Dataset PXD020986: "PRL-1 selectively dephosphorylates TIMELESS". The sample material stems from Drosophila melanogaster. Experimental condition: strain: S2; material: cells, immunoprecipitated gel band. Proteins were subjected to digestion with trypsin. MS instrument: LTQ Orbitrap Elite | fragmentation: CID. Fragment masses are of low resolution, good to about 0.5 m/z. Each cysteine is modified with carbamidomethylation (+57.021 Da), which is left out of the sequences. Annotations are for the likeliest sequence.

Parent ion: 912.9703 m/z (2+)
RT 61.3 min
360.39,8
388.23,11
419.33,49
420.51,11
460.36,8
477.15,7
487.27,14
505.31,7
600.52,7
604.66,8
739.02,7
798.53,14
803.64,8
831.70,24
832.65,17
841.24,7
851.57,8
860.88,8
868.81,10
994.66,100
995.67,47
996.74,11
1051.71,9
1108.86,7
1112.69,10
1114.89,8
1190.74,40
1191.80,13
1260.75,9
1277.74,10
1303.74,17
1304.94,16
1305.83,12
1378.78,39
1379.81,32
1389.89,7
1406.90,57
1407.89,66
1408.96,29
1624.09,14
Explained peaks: 419.33 (y3), 798.53 (y6), 994.66 (y8), 604.66 (y10++), 739.02 (y13++), 1624.09 (y14), 841.24 (y15++), 505.31 (b6), 831.70 (b9), 1114.89 (b12), 1277.74 (b13), 1406.90 (b14), 1190.74 (y10-NH3), 1303.74 (y11-NH3), 860.88 (y16-H2O++), 388.23 (b5-H2O), 487.27 (b6-H2O), 600.52 (b7-H2O), 1260.75 (b13-NH3), 1389.89 (b14-NH3), 477.15 (a6), 420.51 (y3 iso1), 995.67 (y8 iso1), 1191.80 (y10-NH3 iso1), 1304.94 (y11-NH3 iso1)
Best match: SGGFGVIGRPVSYEPFR [99%]
PTMs: none
Intensity explained: 65%
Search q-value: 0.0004
Neutral mass: 1823.926 Da